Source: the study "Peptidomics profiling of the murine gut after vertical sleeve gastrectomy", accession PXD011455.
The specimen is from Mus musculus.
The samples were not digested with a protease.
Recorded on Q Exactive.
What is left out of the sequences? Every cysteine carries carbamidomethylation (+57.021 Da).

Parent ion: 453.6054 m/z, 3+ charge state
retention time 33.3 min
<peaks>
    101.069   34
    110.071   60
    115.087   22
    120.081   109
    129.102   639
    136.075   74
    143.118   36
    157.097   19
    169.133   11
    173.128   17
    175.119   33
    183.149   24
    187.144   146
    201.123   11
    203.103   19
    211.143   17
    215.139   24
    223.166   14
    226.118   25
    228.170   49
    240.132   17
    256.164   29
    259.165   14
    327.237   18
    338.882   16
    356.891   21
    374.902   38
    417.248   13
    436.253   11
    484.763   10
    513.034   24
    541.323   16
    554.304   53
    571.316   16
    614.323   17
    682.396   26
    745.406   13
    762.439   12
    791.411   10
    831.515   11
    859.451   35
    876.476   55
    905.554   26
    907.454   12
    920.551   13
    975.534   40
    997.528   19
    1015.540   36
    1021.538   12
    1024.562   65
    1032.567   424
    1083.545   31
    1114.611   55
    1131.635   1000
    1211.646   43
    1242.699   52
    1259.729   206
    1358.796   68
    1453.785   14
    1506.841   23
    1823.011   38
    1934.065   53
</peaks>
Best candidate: VKVGVNGFGRIGR
How sure: 99%
Runners-up: none close
PTMs: none; Molecular formula: C60H103N21O15; Monoisotopic mass: 1357.7943 Da; Precursor error: +0.1 ppm; Matched intensity: 71%; Bond coverage: 6 of 12; Order not shown by the fragments: G4-V5, G7-G12
Identified fragments:
m/z 175.12: y_1
m/z 762.44: y_7
m/z 876.48: y_8
m/z 1032.57: y_10
m/z 1131.64: y_11
m/z 1259.73: y_12
m/z 228.17: b_2
m/z 327.24: b_3
m/z 541.32: y_5-NH3
m/z 745.41: y_7-NH3
m/z 859.45: y_8-NH3
m/z 1015.54: y_10-NH3
m/z 1114.61: y_11-NH3
m/z 1242.70: y_12-NH3
m/z 211.14: b_2-NH3
m/z 1358.80: p
m/z 129.10: internal VG-CO
m/z 157.10: internal VG
m/z 256.16: internal VGV
m/z 120.08: immonium F